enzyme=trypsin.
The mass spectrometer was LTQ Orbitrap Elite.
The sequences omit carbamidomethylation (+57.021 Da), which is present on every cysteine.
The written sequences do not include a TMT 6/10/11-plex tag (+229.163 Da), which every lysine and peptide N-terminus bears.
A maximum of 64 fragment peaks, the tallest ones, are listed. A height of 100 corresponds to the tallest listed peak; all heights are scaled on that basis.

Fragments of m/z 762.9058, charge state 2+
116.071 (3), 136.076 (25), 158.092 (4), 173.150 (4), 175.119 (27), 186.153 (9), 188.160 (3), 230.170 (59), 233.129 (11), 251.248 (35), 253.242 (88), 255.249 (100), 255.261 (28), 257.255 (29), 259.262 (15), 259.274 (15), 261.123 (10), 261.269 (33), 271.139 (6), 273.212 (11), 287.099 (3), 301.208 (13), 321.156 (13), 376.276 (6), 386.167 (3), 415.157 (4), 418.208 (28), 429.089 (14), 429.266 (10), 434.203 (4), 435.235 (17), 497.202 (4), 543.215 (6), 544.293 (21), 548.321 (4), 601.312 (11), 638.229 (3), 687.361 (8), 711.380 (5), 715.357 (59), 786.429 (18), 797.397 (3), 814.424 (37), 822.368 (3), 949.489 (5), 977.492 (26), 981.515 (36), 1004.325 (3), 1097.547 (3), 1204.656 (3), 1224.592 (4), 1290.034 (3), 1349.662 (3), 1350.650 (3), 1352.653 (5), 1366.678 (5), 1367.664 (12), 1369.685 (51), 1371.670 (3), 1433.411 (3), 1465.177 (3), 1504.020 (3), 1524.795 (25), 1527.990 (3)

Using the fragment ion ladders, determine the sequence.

A precursor at m/z 762.9058 with charge 2+ means a neutral mass of 1523.797 Da.

The y series goes from the C-terminus, and its starting value is water plus a proton (19.018):
y1 175.119: +156.101 = R
y3 435.235: +260.116 = a gap (could be L/I + M(+15.99), or P + Y, in either order)
y4 548.321: +113.086 = L/I
y5 711.380: +163.059 = Y
y ion 981.515: +270.135 = a gap (could be N + R, in either order)
y ion 1224.592: +243.077 = a gap (could be D + Q, or E + N, in either order)
MH+ exceeds the last y ion by 300.21, corresponding to A with the terminal +229.16

b ladder (N-terminus first), start = proton (1.007):
b1 301.208: +300.201 = A with the terminal +229.16
b2 429.266: +128.058 = Q
b3 544.293: +115.027 = D
b4 601.312: +57.019 = G
b5 715.357: +114.045 = N
b6 814.424: +99.067 = V
b7 977.492: +163.068 = Y

These singly charged ions give only part of the sequence: AQDGNVYL[260.116]R. Read L as L or I.

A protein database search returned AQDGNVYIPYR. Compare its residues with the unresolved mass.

260.116: PY, 260.116 by calculation
Its calculated mass is 1523.794 Da, and the precursor gives 1523.797.

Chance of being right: 0.99
Peak annotations: 175.119 (y1), 435.235 (y3), 548.321 (y4), 711.380 (y5), 981.515 (y8), 1224.592 (y10), 301.208 (b1), 429.266 (b2), 544.293 (b3), 601.312 (b4), 715.357 (b5), 814.424 (b6), 977.492 (b7), 158.092 (y1-NH3), 321.156 (y2-NH3), 418.208 (y3-NH3), 797.397 (b6-NH3), 273.212 (a1), 687.361 (a5), 786.429 (a6), 949.489 (a7), 1524.795 (precursor), 271.139 (int GNV), 287.099 (int DGN), 386.167 (int DGNV), 415.157 (int QDGN), 434.203 (int GNVY), 136.076 (immonium Y), 230.170 (tag ion)